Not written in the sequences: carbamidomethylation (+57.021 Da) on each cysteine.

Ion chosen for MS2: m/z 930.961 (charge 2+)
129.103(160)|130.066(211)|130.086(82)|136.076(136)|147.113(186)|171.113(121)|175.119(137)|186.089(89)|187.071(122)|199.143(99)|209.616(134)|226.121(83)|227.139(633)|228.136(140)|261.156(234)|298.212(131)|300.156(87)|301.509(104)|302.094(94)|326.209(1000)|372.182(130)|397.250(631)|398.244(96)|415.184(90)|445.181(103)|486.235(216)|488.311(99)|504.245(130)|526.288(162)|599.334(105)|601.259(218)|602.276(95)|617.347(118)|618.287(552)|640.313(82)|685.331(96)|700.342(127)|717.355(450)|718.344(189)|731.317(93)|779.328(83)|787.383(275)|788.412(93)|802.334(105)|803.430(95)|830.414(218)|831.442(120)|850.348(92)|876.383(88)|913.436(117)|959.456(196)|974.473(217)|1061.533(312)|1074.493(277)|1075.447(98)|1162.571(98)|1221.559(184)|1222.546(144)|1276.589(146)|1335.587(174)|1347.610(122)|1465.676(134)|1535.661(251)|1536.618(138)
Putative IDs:
#1 [Formyl]-VVVAENFDEIVNNENK (confidence 0.90)
Modified residues: formylation on the N-terminus
Share of listed intensity explained: 50%
Bond coverage: 11 of 15
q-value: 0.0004
Protein: Protein disulfide-isomerase A3 (PDIA3, P30101)
Residues: 380-395
Precursor neutral mass: 1859.907 Da
Annotation: 129.10 (y1-H2O), 130.09 (y1-NH3), 147.11 (y1), 171.11 (internal VA), 199.14 (a2), 227.14 (b2), 261.16 (y2), 298.21 (a3), 300.16 (internal VAE), 326.21 (b3), 372.18 (y3-H2O), 397.25 (b4), 486.24 (y4-H2O), 504.25 (y4), 526.29 (b5), 601.26 (y5-NH3), 602.28 (y10-H2O++), 618.29 (y5), 717.36 (y6), 1074.49 (y9), 1221.56 (y10)

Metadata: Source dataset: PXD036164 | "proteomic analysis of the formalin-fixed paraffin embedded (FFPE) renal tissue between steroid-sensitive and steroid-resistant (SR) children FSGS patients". Organism of origin: Homo sapiens. Experimental condition: material: kidney biopsy, formalin-fixed paraffin-embedded; clinical group: focal segmental glomerulosclerosis (children). The sample was digested using trypsin. The spectra come from Q Exactive HF, and fragmentation was by HCD.